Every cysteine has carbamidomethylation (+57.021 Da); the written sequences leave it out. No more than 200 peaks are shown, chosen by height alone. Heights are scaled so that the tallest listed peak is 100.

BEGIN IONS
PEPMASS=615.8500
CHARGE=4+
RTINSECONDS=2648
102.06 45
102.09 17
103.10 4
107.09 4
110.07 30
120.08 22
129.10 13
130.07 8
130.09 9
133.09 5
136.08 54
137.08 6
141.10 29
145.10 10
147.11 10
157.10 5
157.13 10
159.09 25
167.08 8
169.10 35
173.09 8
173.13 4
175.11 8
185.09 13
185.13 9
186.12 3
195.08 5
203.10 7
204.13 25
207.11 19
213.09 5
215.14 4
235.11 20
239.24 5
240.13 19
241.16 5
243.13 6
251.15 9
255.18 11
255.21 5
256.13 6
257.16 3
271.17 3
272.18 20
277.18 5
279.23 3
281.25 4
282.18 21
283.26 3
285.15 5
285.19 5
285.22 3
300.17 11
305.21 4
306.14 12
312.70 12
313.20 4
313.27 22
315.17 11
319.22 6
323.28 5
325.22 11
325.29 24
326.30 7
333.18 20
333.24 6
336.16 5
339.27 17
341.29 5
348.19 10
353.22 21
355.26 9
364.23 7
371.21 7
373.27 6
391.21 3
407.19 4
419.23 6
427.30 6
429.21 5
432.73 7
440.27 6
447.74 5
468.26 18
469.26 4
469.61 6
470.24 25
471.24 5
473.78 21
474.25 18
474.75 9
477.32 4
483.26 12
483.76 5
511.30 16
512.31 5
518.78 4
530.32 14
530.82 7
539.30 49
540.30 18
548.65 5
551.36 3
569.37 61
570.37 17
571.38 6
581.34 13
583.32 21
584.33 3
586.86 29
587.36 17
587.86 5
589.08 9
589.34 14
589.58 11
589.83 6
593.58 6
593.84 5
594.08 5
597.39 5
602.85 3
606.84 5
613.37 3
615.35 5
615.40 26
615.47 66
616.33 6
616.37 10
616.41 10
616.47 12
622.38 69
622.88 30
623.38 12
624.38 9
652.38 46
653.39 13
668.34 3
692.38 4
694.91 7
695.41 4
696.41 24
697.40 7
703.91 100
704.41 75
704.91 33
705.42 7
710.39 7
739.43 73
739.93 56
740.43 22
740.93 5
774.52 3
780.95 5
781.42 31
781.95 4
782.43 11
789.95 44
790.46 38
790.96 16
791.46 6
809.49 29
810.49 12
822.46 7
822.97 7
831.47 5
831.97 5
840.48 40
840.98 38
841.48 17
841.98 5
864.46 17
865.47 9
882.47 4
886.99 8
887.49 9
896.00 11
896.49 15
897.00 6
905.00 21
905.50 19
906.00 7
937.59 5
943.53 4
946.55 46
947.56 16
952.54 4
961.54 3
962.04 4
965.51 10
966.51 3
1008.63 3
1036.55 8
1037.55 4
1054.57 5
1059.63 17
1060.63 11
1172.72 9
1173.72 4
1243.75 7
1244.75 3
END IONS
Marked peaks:
* 102.06 = imm(E)
* 110.07 = imm(H)
* 129.10 = y1-H2O
* 130.09 = y1-NH3
* 136.08 = imm(Y)
* 137.08 = imm(Y) isotope
* 141.10 = a2
* 145.10 = internal TA-CO
* 147.11 = y1
* 157.13 = internal AL-CO
* 159.09 = imm(W)
* 169.10 = b2
* 173.09 = internal TA
* 175.11 = internal TT-CO
* 185.09 = internal TT-H2O
* 185.13 = internal AL
* 186.12 = y2-H2O
* 203.10 = internal TT
* 204.13 = y2
* 207.11 = internal AY-CO
* 215.14 = internal IE-CO
* 235.11 = internal AY
* 240.13 = b3
* 243.13 = internal IE
* 251.15 = internal LH
* 272.18 = internal LW-CO
* 282.18 = internal PAL
* 300.17 = internal LW
* 306.14 = internal AYA
* 315.17 = y3-H2O
* 325.22 = a4
* 333.18 = y3
* 336.16 = internal TAY
* 348.19 = internal YAL
* 353.22 = b4
* 364.23 = internal LLH
* 371.21 = internal ALW
* 407.19 = internal TAYA
* 419.23 = internal AYAL
* 429.21 = internal WIE
* 468.26 = internal PALW
* 469.26 = internal PALW isotope
* 469.61 = y12(3+)
* 470.24 = y4
* 471.24 = y4 isotope
* 473.78 = y8(2+)
* 477.32 = internal LLHL
* 511.30 = a5
* 512.31 = a5 isotope
* 530.32 = y9(2+)
* 530.82 = y9(2+) isotope
* 539.30 = b5
* 540.30 = b5 isotope
* 581.34 = internal PALWI
* 583.32 = y5
* 584.33 = y5 isotope
* 586.86 = y10(2+)
* 587.36 = y10(2+) isotope
* 587.86 = y10(2+) 2nd isotope
* 613.37 = y11-H2O(2+)
* 622.38 = y11(2+)
* 622.88 = y11(2+) isotope
* 623.38 = y11(2+) 2nd isotope
* 624.38 = a6
* 652.38 = b6
* 653.39 = b6 isotope
* 694.91 = y12-H2O(2+)
* 695.41 = y12-H2O(2+) isotope
* 696.41 = y6
* 697.40 = y6 isotope
* 703.91 = y12(2+)
* 704.41 = y12(2+) isotope
* 704.91 = y12(2+) 2nd isotope
* 705.42 = y12(2+) 3rd isotope
* 710.39 = internal PALWIE
* 739.43 = y13(2+)
* 739.93 = y13(2+) isotope
* 740.43 = y13(2+) 2nd isotope
* 740.93 = y13(2+) 3rd isotope
* 780.95 = y14-H2O(2+)
* 781.42 = b7
* 782.43 = b7 isotope
* 789.95 = y14(2+)
* 790.46 = y14(2+) isotope
* 790.96 = y14(2+) 2nd isotope
* 791.46 = y14(2+) 3rd isotope
* 809.49 = y7
* 810.49 = y7 isotope
* 831.47 = y15-H2O(2+)
* 831.97 = y15-H2O(2+) isotope
* 840.48 = y15(2+)
* 840.98 = y15(2+) isotope
* 841.48 = y15(2+) 2nd isotope
* 841.98 = y15(2+) 3rd isotope
* 864.46 = b8-H2O
* 865.47 = b8-H2O isotope
* 882.47 = b8
* 896.00 = y16-H2O(2+)
* 896.49 = y16-NH3(2+)
* 897.00 = y16-NH3(2+) isotope
* 905.00 = y16(2+)
* 905.50 = y16(2+) isotope
* 906.00 = y16(2+) 2nd isotope
* 946.55 = y8
* 952.54 = y17-H2O(2+)
* 961.54 = y17(2+)
* 965.51 = b9-H2O
* 966.51 = b9-H2O isotope
* 1036.55 = b10-H2O
* 1037.55 = b10-H2O isotope
* 1059.63 = y9
* 1060.63 = y9 isotope
* 1172.72 = y10
* 1173.72 = y10 isotope
* 1243.75 = y11
* 1244.75 = y11 isotope
Possible peptides: {"APALWIETTAYALLHLLLHEGK": 0.99}
PTMs: none
Monoisotopic mass: 2459.3577 Da
Mass error: +5.4 ppm
Observed mass: 2459.371 Da
Residues the ladder does not order: A1-P2

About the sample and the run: Sample from Homo sapiens. Sample conditions: material: blood plasma. The peptide ions were fragmented by HCD.